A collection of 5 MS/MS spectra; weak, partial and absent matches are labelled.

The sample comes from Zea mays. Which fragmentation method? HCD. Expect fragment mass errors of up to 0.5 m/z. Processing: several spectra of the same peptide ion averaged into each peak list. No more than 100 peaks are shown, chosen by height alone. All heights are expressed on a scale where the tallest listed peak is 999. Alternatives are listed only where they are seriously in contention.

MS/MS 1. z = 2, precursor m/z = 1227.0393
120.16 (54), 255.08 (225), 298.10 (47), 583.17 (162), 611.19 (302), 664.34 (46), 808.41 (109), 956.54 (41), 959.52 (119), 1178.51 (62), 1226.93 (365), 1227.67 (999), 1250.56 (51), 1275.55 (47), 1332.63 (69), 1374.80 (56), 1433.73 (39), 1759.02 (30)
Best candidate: EDDNHVYM[Oxidation]TGPAEAVFYGSVVH [highly likely]
Cleavages seen: 5 of 21
Peak assignments: imm F = 120.16, y(2) = 255.08, a(5) = 583.17, b(5) = 611.19, y(7) = 808.41, y(13) = 1332.63, y(14) = 1433.73

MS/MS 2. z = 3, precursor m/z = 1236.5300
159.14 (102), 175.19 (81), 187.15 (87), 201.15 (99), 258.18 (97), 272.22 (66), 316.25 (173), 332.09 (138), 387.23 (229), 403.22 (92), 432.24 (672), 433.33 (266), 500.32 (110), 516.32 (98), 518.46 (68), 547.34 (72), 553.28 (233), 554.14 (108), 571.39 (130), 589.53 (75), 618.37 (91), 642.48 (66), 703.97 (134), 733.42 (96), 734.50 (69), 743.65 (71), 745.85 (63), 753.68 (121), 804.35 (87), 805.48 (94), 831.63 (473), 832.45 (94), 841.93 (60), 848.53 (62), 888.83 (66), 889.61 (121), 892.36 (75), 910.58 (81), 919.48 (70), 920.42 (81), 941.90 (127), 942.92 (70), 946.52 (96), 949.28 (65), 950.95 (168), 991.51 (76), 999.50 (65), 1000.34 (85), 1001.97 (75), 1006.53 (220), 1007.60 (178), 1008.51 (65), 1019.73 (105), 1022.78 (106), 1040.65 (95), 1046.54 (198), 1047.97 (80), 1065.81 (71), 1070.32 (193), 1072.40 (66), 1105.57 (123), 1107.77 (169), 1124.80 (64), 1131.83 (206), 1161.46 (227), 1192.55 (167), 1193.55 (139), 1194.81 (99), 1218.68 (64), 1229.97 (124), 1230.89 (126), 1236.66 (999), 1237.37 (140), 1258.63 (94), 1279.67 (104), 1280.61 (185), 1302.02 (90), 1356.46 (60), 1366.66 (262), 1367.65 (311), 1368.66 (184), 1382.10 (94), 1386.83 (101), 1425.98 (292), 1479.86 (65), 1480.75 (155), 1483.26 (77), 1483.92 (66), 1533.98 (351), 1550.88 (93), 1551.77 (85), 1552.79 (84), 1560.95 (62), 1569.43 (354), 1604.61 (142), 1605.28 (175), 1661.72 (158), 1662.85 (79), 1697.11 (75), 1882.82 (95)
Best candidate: DAEALAATDSC[Carbamidomethyl]SGHGQ[Deamidated]VFLDGVVGEDGRPGC[Carbamidomethyl]EC[Carbamidomethyl]NR [highly likely]; else DAEALAATDSC[Carbamidomethyl]SGHGQVFLDGVVGEDGRPGC[Carbamidomethyl]EC[Carbamidomethyl]N[Deamidated]R [less likely]
The peaks do not settle the modification site.
Cleavages seen: 16 of 34
Peak assignments under the best match: a(2) = 159.14, y(1) = 175.19, b(2) = 187.15, y(2)-NH3 = 272.22, b(3) = 316.25, b(4) = 387.23, y(3)-NH3 = 432.24, y(3)-NH3 iso1 = 433.33, b(5) = 500.32, b(6) = 571.39, b(7) = 642.48, y(12)++ = 703.97, y(15)++ = 831.63, y(7) = 892.36, y(26)+++ = 950.95, y(30)+++ = 1070.32, y(9) or b(11) = 1105.57, y(32)+++ = 1131.83, y(21)++ = 1161.46, b(12) = 1192.55, b(12) iso1 = 1193.55, y(22)++ = 1229.97, y(23)++ = 1258.63, y(24)++ or b(26)++ = 1302.02, y(25)++ = 1382.10, y(26)++ = 1425.98, y(27)++ = 1483.26, y(28)++ = 1533.98, y(29)++ = 1569.43, y(14) or y(30)++ = 1604.61, y(15) = 1661.72, y(15) iso1 = 1662.85, y(32)++ = 1697.11

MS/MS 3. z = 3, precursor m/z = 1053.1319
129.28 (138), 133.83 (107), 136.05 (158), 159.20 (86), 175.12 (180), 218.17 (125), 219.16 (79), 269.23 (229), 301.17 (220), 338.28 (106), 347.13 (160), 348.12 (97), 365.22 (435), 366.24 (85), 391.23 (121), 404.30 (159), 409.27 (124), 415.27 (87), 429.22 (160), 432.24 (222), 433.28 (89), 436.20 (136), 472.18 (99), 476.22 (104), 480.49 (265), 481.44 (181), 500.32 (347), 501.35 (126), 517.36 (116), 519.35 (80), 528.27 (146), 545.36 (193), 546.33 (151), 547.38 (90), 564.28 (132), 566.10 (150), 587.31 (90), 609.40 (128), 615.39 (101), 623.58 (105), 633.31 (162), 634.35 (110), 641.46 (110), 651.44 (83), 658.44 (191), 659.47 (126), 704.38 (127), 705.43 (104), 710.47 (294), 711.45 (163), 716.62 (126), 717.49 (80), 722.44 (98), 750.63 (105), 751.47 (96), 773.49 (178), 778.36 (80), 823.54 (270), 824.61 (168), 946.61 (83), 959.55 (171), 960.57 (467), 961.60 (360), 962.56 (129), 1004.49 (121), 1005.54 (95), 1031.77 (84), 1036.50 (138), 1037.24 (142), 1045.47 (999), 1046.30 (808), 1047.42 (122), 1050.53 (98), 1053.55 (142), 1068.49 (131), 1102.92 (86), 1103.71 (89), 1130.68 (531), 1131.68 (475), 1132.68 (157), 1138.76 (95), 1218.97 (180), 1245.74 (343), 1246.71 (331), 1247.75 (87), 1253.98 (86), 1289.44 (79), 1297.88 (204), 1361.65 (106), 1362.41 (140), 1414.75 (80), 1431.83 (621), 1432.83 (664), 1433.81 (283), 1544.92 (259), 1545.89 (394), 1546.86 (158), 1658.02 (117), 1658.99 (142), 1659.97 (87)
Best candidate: C[Carbamidomethyl]GM[Oxidation]AGASAC[Carbamidomethyl]ADPGN[Deamidated]YLIWDGIHLTEAAYR [almost certain]
Cleavages seen: 21 of 28
Peak assignments: imm Y = 136.05, imm W = 159.20, y(1) = 175.12, b(2) = 218.17, y(2) = 338.28, b(3) = 365.22, b(3) iso1 = 366.24, y(3) = 409.27, b(4) = 436.20, y(4) = 480.49, b(6) = 564.28, y(10)++ = 566.10, y(5) = 609.40, y(11)++ = 623.58, b(7)-H2O = 633.31, b(7) = 651.44, b(8)-H2O = 704.38, y(6) = 710.47, y(6) iso1 = 711.45, y(12)++ = 716.62, b(8) = 722.44, y(7) = 823.54, y(7) iso1 = 824.61, y(8) = 960.57, y(8) iso1 = 961.60, y(18)++ = 1045.47, b(11) = 1068.49, y(10) = 1130.68, y(10) iso1 = 1131.68, y(20)++ = 1138.76, y(21)++ = 1218.97, y(11) = 1245.74, y(11) iso1 = 1246.71, y(23)-NH3++ = 1289.44, y(23)++ = 1297.88, y(25)++ = 1361.65, y(12)-NH3 = 1414.75, y(12) = 1431.83, y(12) iso1 = 1432.83, y(13) = 1544.92, y(14) = 1658.02, y(14) iso1 = 1658.99

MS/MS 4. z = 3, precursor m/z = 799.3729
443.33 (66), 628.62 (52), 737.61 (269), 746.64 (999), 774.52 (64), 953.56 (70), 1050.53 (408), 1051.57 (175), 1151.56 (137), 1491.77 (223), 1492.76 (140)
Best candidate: AEEYLLSVPQDTPYSEFN[Deamidated]HR [about even]
Peak assignments: y(12)-H2O++ = 737.61, y(12)++ = 746.64, y(7) = 953.56, y(8) = 1050.53, y(8) iso1 = 1051.57, y(9) = 1151.56, y(12) = 1491.77, y(12) iso1 = 1492.76

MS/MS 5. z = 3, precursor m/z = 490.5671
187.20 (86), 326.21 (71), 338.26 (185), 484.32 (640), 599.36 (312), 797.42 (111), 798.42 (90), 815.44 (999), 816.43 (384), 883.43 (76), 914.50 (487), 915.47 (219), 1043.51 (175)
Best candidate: EIIAEVDTDHDGR [highly likely]
Cleavages seen: 5 of 12
Peak assignments: b(3)-H2O = 338.26, y(4) = 484.32, y(5) = 599.36, y(7)-H2O = 797.42, y(7) = 815.44, y(7) iso1 = 816.43, y(8) = 914.50, y(8) iso1 = 915.47, y(9) = 1043.51